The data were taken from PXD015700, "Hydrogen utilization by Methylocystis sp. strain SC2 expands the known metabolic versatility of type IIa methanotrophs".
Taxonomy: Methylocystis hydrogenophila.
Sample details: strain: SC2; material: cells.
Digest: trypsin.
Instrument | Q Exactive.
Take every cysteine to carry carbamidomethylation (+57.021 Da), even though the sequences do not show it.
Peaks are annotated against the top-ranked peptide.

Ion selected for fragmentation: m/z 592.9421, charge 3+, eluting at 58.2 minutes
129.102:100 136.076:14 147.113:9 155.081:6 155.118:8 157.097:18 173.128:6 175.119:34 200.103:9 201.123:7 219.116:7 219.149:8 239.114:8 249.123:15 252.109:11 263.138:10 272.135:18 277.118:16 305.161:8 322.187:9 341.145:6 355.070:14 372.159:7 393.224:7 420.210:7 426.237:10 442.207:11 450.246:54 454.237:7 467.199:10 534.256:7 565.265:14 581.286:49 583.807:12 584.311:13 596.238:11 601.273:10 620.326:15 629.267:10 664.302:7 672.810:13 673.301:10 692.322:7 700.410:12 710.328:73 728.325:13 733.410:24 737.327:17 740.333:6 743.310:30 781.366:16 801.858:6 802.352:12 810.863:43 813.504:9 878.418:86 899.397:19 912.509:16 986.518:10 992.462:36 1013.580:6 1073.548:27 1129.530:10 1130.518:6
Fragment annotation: 175.119 -> y1; 322.187 -> y2; 393.224 -> y3; 450.246 -> y4; 581.286 -> y5; 710.328 -> y6; 781.366 -> y7; 878.418 -> y8; 992.462 -> y9; 1129.530 -> y10; 565.265 -> y10^2; 672.810 -> y12^2; 737.327 -> y13^2; 810.863 -> y14^2; 157.097 -> b2; 899.397 -> b8; 728.325 -> b14^2; 801.858 -> b15^2; 305.161 -> y2-NH3; 692.322 -> y6-H2O; 802.352 -> y14-NH3^2; 129.102 -> a2; 239.114 -> int(TH); 249.123 -> int(FE-CO); 252.109 -> int(HN); 277.118 -> int(FE); 467.199 -> int(NTHN)
Proposed sequence: GVFENTHNPAEMGAFR
Estimated confidence: near certain, 99%
Alternative assignments: none close
Molecular formula: C77H113N23O24S; Error: -0.3 ppm; Matched intensity: 63%; Cleavages seen: 13 of 15; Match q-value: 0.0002; Neutral mass: 1775.804 Da; Residues whose order the peaks leave open: G1-V2, N5-T6